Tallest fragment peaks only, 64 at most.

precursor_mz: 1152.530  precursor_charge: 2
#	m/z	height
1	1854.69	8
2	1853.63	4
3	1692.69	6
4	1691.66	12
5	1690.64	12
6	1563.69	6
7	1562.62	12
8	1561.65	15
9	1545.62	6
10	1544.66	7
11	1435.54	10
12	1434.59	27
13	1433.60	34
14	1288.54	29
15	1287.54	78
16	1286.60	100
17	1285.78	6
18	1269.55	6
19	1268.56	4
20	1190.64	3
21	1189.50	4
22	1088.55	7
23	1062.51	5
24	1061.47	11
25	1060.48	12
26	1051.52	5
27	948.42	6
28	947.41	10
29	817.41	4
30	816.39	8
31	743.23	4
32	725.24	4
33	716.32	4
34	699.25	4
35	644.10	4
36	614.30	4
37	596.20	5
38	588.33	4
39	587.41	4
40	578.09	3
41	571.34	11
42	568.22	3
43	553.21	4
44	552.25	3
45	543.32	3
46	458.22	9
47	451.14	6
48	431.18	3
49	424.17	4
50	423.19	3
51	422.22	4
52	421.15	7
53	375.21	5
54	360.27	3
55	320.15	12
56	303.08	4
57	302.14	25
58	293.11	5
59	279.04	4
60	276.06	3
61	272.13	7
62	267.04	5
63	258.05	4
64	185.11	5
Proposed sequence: ATFMYEQFPELMNMLWSR[+10.0083]
Match confidence: high
Molecular formula: C99[13C]6H152N20[15N]4O28S3
Bonds covered: 14 of 17
Protein: Clathrin interactor 1 (CLINT1, Q14677)
Protein positions: 50-67
Observed mass: 2303.045 Da
Order not fixed by the main ion series: A1-F3, N13-M14
Fragment ions: 185.11 is y1, 272.13 is y2, 458.22 is y3, 571.34 is y4, 816.39 is y6, 947.41 is y7, 1060.48 is y8, 1189.50 is y9, 1286.60 is y10, 1433.60 is y11, 1561.65 is y12, 1690.64 is y13, 320.15 is b3, 451.14 is b4, 614.30 is b5, 743.23 is b6, 553.21 is y4-18, 1268.56 is y10-18, 1269.55 is y10-17, 1544.66 is y12-17, 302.14 is b3-18, 596.20 is b5-18, 725.24 is b6-18, 817.41 is y6 13C, 948.42 is y7 13C, 1190.64 is y9 13C, 1287.54 is y10 13C, 1434.59 is y11 13C, 1545.62 is y12-17 13C, 1562.62 is y12 13C, 1691.66 is y13 13C

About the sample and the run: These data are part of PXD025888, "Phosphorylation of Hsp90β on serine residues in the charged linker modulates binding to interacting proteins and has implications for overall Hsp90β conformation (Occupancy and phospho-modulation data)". organism=Homo sapiens. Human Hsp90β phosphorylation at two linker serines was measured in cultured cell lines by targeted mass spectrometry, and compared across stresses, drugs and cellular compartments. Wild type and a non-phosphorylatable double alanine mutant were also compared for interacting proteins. Note that the instrument was Orbitrap Fusion. Fragments were measured at unit resolution, so match them within 0.5 m/z.